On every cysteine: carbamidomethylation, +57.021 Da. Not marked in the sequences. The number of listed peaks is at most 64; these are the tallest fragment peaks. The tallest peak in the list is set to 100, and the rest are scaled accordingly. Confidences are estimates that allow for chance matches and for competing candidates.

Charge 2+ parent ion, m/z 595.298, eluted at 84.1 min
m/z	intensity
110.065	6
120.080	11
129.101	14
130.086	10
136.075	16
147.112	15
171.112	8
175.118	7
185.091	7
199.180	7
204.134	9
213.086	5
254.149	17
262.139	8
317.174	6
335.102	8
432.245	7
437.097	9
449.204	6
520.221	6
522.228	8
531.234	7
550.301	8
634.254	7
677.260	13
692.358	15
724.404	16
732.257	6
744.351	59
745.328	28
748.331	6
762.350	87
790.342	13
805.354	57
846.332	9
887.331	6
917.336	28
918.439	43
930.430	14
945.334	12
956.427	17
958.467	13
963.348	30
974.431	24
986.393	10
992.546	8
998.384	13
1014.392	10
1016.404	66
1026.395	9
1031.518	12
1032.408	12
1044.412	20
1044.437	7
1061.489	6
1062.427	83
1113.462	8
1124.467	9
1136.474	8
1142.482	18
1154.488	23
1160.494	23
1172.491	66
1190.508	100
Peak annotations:
ion	m/z
y1 +K	147.112
y2 +G	204.134
y6	748.331
y7 +G	805.354
y8 +L	918.439
y9 +L	1031.518
b7	692.358
y1-H2O	129.101
y1-NH3	130.086
b3-H2O	254.149
imm. Y	136.075
Call: GTLLGLDYMGK, carrying a sodium ion in place of a proton (+21.982 Da) at an undetermined site (90%)
Neutral mass: 1188.581 Da

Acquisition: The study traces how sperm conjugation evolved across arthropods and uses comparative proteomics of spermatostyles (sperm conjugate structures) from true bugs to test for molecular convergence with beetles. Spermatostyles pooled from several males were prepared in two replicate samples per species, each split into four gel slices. The sample: organism: Cuerna striata; material: spermatostyles (pooled from several males); extract: SDS-PAGE gel slice, in-gel tryptic digest; fraction: gel slice 3. Cleaved with trypsin. Analysis was carried out on Orbitrap Fusion Lumos.